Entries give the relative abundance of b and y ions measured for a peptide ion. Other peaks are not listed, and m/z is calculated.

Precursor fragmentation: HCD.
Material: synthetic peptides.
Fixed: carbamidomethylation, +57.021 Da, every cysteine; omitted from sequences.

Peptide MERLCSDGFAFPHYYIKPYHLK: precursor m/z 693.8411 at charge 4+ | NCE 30
147.113   12% [y1]
260.197   11% [y2]
261.090   5% [b2]
329.190   7% [y5(2+)]
345.657   6% [b5(2+)]
397.256   6% [y3]
417.191   4% [b3]
446.686   9% [b7(2+)]
475.197   10% [b8(2+)]
486.935   10% [y11(3+)]
530.276   8% [b4]
535.957   4% [y12(3+)]
548.731   8% [b9(2+)]
584.250   4% [b10(2+)]
608.659   6% [y14(3+)]
612.842   5% [y9(2+)]
657.372   44% [y5]
681.372   34% [y10(2+)]
690.306   14% [b5]
695.019   5% [y17(3+)]
729.898   100% [y11(2+)]
777.338   5% [b6]
785.467   8% [y6]
803.432   33% [y12(2+)]
838.951   45% [y13(2+)]
881.106   8% [y21(3+)]
892.365   19% [b7]
912.485   10% [y14(2+)]
937.903   5% [b15(2+)]
940.996   17% [y15(2+)]
949.387   43% [b8]
994.445   6% [b16(2+)]
998.509   6% [y16(2+)]
1061.614   14% [y8]
1096.455   10% [b9]
1167.492   12% [b10]
1224.678   16% [y9]
1314.561   5% [b11]
1458.789   4% [y11]

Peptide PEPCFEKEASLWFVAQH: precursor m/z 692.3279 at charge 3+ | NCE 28
156.077   75% [y1]
227.103   100% [b2]
284.135   14% [y2]
301.158   3% [y5(2+)]
355.172   41% [y3]
394.198   8% [y6(2+)]
454.241   38% [y4]
484.186   5% [b4]
509.221   7% [b8(2+)]
544.740   4% [b9(2+)]
588.255   4% [b10(2+)]
601.309   61% [y5]
644.798   4% [b11(2+)]
658.343   5% [y11(2+)]
722.865   3% [y12(2+)]
737.837   4% [b12(2+)]
760.297   17% [b6]
787.389   51% [y6]
796.399   9% [y13(2+)]
876.414   10% [y14(2+)]
888.392   2% [b7]
900.473   9% [y7]
924.941   93% [y15(2+)]
987.505   14% [y8]
989.462   3% [y16(2+)]
1017.435   3% [b8]
1058.542   9% [y9]
1088.472   4% [b9]
1175.504   4% [b10]
1187.584   8% [y10]
1288.588   8% [b11]
1315.679   3% [y11]
1444.722   3% [y12]
1591.790   2% [y13]

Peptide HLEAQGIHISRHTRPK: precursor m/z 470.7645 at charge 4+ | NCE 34
147.113   5% [y1]
226.119   3% [b4(2+)]
244.166   3% [y2]
251.150   34% [b2]
290.148   10% [b5(2+)]
318.659   3% [b6(2+)]
377.888   32% [y9(3+)]
380.193   11% [b3]
414.895   3% [b11(3+)]
415.583   3% [y10(3+)]
434.590   5% [y11(3+)]
441.257   14% [y7(2+)]
443.730   5% [b8(2+)]
451.230   13% [b4]
497.799   42% [y8(2+)]
500.955   8% [y13(3+)]
543.969   4% [y14(3+)]
566.328   100% [y9(2+)]
579.289   7% [b5]
581.664   6% [y15(3+)]
622.870   6% [y10(2+)]
636.310   31% [b6]
638.373   4% [y5]
651.381   47% [y11(2+)]
715.410   14% [y12(2+)]
749.394   10% [b7]
750.929   22% [y13(2+)]
815.450   8% [y14(2+)]

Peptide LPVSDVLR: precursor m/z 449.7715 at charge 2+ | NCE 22
175.119   1% [y1]
211.144   9% [b2]
288.203   1% [y2]
310.213   3% [b3]
344.703   2% [y6(2+)]
387.271   2% [y3]
393.229   100% [y7(2+)]
397.245   1% [b4]
502.298   2% [y4]
512.271   1% [b5]
589.330   16% [y5]
611.340   1% [b6]
688.399   18% [y6]
724.424   1% [b7]
785.452   9% [y7]

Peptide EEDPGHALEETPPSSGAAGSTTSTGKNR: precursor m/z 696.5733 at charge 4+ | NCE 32
175.119   2% [y1]
259.092   5% [b2]
288.167   1% [y5(2+)]
289.162   2% [y2]
331.683   3% [y6(2+)]
368.648   1% [b7(2+)]
374.119   1% [b3]
382.206   4% [y7(2+)]
417.257   1% [y3]
425.190   1% [b8(2+)]
432.730   3% [y8(2+)]
474.278   7% [y4]
489.712   1% [b9(2+)]
493.578   12% [y16(3+)]
504.757   3% [y10(2+)]
525.929   100% [y17(3+)]
540.276   4% [y11(2+)]
554.233   1% [b10(2+)]
559.611   1% [y18(3+)]
575.326   7% [y5]
575.794   2% [y12(2+)]
604.305   5% [y13(2+)]
647.821   9% [y14(2+)]
662.358   11% [y6]
665.253   3% [b6]
683.335   1% [y21(3+)]
691.337   11% [y15(2+)]
736.290   5% [b7]
739.863   49% [y16(2+)]
763.406   7% [y7]
788.390   53% [y17(2+)]
804.058   1% [y25(3+)]
832.377   2% [b26(3+)]
838.914   1% [y18(2+)]
849.374   4% [b8]
864.453   4% [y8]
951.485   2% [y9]
960.416   6% [b20(2+)]
978.416   3% [b9]
1008.507   7% [y10]
1061.464   1% [b22(2+)]
1079.544   4% [y11]
1107.459   4% [b10]
1150.581   1% [y12]
1207.603   1% [y13]
1208.507   8% [b11]
1294.635   1% [y14]
1381.667   1% [y15]
1478.719   1% [y16]

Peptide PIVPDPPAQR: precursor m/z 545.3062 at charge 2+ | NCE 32
175.119   1% [y1]
211.144   52% [b2]
284.664   8% [y5(2+)]
310.213   12% [b3]
342.177   1% [y6(2+)]
374.215   1% [y3]
390.704   6% [y7(2+)]
407.265   1% [b4]
440.238   2% [y8(2+)]
471.267   2% [y4]
522.292   1% [b5]
568.320   100% [y5]
683.347   1% [y6]
780.400   18% [y7]
879.468   5% [y8]
992.552   1% [y9]

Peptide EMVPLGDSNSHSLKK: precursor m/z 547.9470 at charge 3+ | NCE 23
147.113   1% [y1]
261.090   9% [b2]
275.208   1% [y2]
360.159   4% [b3]
388.292   1% [y3]
407.233   1% [y7(2+)]
450.749   1% [y8(2+)]
457.212   1% [b4]
475.324   1% [y4]
508.262   1% [y9(2+)]
536.773   9% [y10(2+)]
593.315   4% [y11(2+)]
612.383   1% [y5]
627.317   1% [b6]
641.841   100% [y12(2+)]
691.375   11% [y13(2+)]
699.415   1% [y6]
748.364   1% [b14(2+)]
756.896   1% [y14(2+)]
900.490   1% [y8]
1015.517   1% [y9]
1072.538   1% [y10]
1185.622   1% [y11]

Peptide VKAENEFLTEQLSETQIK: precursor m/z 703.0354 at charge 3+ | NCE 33
147.113   13% [y1]
228.171   7% [b2]
260.197   14% [y2]
299.208   2% [b3]
336.172   2% [b6(2+)]
388.255   9% [y3]
409.706   3% [b7(2+)]
428.250   4% [b4]
466.248   1% [b8(2+)]
473.764   1% [y8(2+)]
489.303   31% [y4]
516.772   4% [b9(2+)]
581.293   3% [b10(2+)]
618.346   20% [y5]
645.322   2% [b11(2+)]
671.336   20% [b6]
705.378   100% [y6]
818.462   53% [y7]
860.425   4% [b15(2+)]
931.488   27% [b8]
946.520   19% [y8]
1004.515   1% [y17(2+)]
1032.536   10% [b9]
1075.563   10% [y9]
1161.579   8% [b10]
1176.611   11% [y10]
1289.637   7% [b11]

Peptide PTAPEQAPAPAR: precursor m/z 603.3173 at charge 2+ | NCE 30
175.119   3% [y1]
199.108   15% [b2]
270.145   16% [b3]
343.209   5% [y3]
367.198   1% [b4]
414.246   1% [y4]
468.749   37% [y9(2+)]
496.240   3% [b5]
504.267   22% [y10(2+)]
511.299   38% [y5]
582.336   17% [y6]
624.299   1% [b6]
695.336   4% [b7]
710.394   14% [y7]
839.437   9% [y8]
863.426   1% [b9]
936.490   100% [y9]
1007.527   29% [y10]
1031.516   1% [b11]
1108.575   15% [y11]

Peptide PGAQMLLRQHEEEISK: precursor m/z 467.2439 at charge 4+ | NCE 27
147.113   50% [y1]
155.081   12% [b2]
226.119   8% [b3]
234.145   19% [y2]
347.229   11% [y3]
354.177   11% [b4]
378.206   9% [b10(3+)]
421.221   19% [b11(3+)]
464.235   16% [b12(3+)]
476.271   9% [y4]
485.218   8% [b5]
498.276   7% [b9(2+)]
507.249   34% [b13(3+)]
544.944   7% [b14(3+)]
547.619   9% [y13(3+)]
566.806   20% [b10(2+)]
571.298   17% [y14(3+)]
573.954   19% [b15(3+)]
578.291   8% [y9(2+)]
590.305   100% [y15(3+)]
605.314   18% [y5]
631.327   4% [b11(2+)]
634.833   28% [y10(2+)]
691.375   14% [y11(2+)]
695.848   4% [b12(2+)]
734.357   14% [y6]
756.896   22% [y12(2+)]
760.370   32% [b13(2+)]
816.912   5% [b14(2+)]
820.925   8% [y13(2+)]

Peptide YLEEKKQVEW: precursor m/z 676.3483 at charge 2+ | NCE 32
205.097   65% [y1]
277.155   100% [b2]
334.140   15% [y2]
406.197   28% [b3]
409.232   2% [y6(2+)]
433.208   3% [y3]
460.248   8% [b7(2+)]
473.753   5% [y7(2+)]
509.782   8% [b8(2+)]
535.240   14% [b4]
538.275   28% [y8(2+)]
561.267   6% [y4]
574.303   34% [b9(2+)]
594.817   62% [y9(2+)]
663.335   7% [b5]
689.362   37% [y5]
791.430   15% [b6]
817.457   33% [y6]
919.488   25% [b7]
946.499   32% [y7]
1018.557   33% [b8]
1075.542   62% [y8]
1147.599   19% [b9]
1188.626   7% [y9]

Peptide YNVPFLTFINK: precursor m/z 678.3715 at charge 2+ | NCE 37
147.113   2% [y1]
261.156   16% [y2]
278.114   100% [b2]
374.240   7% [y3]
377.182   4% [b3]
441.758   1% [y7(2+)]
490.284   3% [y8(2+)]
521.308   8% [y4]
622.356   9% [y5]
735.440   6% [y6]
882.508   4% [y7]
979.561   13% [y8]
1078.630   1% [y9]
1192.672   1% [y10]